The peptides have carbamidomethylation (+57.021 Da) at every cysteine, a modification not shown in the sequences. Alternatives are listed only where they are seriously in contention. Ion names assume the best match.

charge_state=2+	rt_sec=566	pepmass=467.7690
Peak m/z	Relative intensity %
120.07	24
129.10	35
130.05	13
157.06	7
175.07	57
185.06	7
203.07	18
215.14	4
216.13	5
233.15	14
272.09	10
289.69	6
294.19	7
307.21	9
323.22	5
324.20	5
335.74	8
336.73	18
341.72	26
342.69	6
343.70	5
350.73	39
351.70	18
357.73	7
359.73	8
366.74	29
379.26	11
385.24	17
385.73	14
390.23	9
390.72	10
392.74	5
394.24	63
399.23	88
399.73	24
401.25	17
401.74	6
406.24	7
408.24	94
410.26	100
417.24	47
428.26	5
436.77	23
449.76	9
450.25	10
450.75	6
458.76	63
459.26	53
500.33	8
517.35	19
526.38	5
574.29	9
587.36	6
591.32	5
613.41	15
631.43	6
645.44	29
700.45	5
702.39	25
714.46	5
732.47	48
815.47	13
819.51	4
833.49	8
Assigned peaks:
- 120.07: y(1) +T
- 233.15: y(2) +L
- 517.35: y(4) +RK
- 645.44: y(5) +K
- 323.22: y(5)(2+)
- 732.47: y(6) +S
- 366.74: y(6)(2+)
- 819.51: y(7) +S
- 410.26: y(7)(2+)
- 203.07: b(2) +DS
- 574.29: b(5) +SKR
- 702.39: b(6) +K
- 351.70: b(6)(2+)
- 815.47: b(7) +L
- 408.24: b(7)(2+)
- 215.14: y(2)-18
- 714.46: y(6)-18
- 357.73: y(6)-18(2+)
- 401.25: y(7)-18(2+)
- 401.74: y(7)-17(2+)
- 185.06: b(2)-18
- 272.09: b(3)-18
- 342.69: b(6)-18(2+)
- 399.23: b(7)-18(2+)
- 399.73: b(7)-17(2+)
- 175.07: a(2)
- 458.76: prec-18(2+)
- 459.26: prec-17(2+)
- 216.13: SK internal
- 500.33: SKRK internal
- 526.38: KRKL internal
Proposed sequence: DSSKRKLT (99%)
Chemical formula: C38H71N13O14; Precursor mass error: -1.0 ppm; Intensity explained: 64%; Bond coverage: 7 of 7; Specificity: one end was not made by the enzyme; Residues whose order the peaks leave open: none

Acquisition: Proteolytic enzyme: Asp-N. Fragment spectra were generated by HCD and measured on Orbitrap Exploris 480.